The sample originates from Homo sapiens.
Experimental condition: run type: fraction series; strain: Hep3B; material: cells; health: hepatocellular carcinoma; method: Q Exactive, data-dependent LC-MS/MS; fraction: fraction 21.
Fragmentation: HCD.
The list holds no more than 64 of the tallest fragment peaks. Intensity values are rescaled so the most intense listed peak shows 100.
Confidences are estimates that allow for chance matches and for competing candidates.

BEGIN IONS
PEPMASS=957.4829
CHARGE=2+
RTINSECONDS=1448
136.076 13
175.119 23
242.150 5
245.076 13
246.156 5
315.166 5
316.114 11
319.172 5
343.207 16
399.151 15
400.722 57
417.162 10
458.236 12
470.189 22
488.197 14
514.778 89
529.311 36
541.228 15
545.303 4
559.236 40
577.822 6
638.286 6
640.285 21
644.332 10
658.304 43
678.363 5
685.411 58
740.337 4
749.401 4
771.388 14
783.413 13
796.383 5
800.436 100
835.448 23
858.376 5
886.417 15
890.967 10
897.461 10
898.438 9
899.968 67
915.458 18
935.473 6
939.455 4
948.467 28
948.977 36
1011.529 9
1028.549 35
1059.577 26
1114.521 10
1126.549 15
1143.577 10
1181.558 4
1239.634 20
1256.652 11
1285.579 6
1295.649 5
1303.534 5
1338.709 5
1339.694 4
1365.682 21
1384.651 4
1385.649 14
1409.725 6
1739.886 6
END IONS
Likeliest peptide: DEATAAVIDLN(+0.98)DRPIGSR - 0.99
Chemical formula: C79H132N24O31 | Matched intensity: 78% | Species: Homo sapiens | Neutral mass: 1912.951 Da | Stretches of unproven order: P14-I15, G16-S17
Annotation:
y1 175.12
y3 319.17
y5 529.31
y6 685.41
y7 800.44
y8 915.46
y9 1028.55
y9^2+ 514.78
y10 1143.58
y11 1256.65
y12^2+ 678.36
y14^2+ 749.40
y16^2+ 835.45
y17^2+ 899.97
b2 245.08
b3 316.11
b4 417.16
b5 488.20
b6 559.24
b7 658.30
b8 771.39
b9 886.42
b11 1114.52
b13 1385.65
y7-NH3 783.41
y8-H2O 897.46
y8-NH3 898.44
y9-NH3 1011.53
y10-NH3 1126.55
y11-NH3 1239.63
y12-NH3 1338.71
y13-NH3 1409.73
y17-H2O^2+ 890.97
b4-H2O 399.15
b5-H2O 470.19
b6-H2O 541.23
parent-H2O^2+ 948.47
parent-NH3^2+ 948.98
internal AAV 242.15
internal ATAA 315.17